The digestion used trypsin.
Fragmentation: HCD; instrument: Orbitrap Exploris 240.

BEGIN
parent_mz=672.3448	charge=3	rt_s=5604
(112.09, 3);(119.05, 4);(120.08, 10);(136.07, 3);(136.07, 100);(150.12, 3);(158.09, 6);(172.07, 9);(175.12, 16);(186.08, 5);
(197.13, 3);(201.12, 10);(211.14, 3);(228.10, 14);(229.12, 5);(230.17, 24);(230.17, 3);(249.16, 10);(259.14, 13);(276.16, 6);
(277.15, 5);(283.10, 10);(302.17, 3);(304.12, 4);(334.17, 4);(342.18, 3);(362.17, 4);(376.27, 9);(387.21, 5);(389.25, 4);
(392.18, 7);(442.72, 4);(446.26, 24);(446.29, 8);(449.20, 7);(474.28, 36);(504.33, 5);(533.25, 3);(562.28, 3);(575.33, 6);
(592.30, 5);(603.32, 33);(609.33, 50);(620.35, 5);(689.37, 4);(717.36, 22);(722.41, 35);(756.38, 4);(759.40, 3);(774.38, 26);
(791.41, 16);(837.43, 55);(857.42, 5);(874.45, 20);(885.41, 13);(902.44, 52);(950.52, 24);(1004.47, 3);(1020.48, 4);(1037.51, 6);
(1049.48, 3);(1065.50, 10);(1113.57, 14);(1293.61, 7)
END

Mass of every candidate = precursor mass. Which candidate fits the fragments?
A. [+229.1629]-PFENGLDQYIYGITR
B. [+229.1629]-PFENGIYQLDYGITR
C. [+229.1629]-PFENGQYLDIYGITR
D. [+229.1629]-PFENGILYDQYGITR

C fits best. Series b and y, matched ions: 11 for A, 10 for B, 16 for C and 9 for D.

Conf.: 0.99
Fragment assignments: 175.12 -> y1 +R | 276.16 -> y2 +T | 389.25 -> y3 +I | 446.26 -> y4 +G | 609.33 -> y5 +Y | 722.41 -> y6 +I | 837.43 -> y7 +D | 950.52 -> y8 +L | 1113.57 -> y9 +Y | 474.28 -> b2 +[+229.1629]-PF | 603.32 -> b3 +E | 717.36 -> b4 +N | 774.38 -> b5 +G | 902.44 -> b6 +Q | 1065.50 -> b7 +Y | 1293.61 -> b9 +LD | 158.09 -> y1-NH3 | 259.14 -> y2-NH3 | 592.30 -> y5-NH3 | 756.38 -> b5-H2O | 885.41 -> b6-NH3 | 446.29 -> a2 | 575.33 -> a3 | 689.37 -> a4 | 874.45 -> a6 | 1037.51 -> a7 | 172.07 -> internal NG | 186.08 -> internal GQ | 201.12 -> internal LD-CO | 229.12 -> internal LD | 249.16 -> internal YL-CO | 277.15 -> internal YL | 334.17 -> internal IYG | 392.18 -> internal YLD | 449.20 -> internal DIYG | 112.09 -> immonium R-NH3 | 120.08 -> immonium F | 136.07 -> immonium Y | 230.17 -> cleaved tag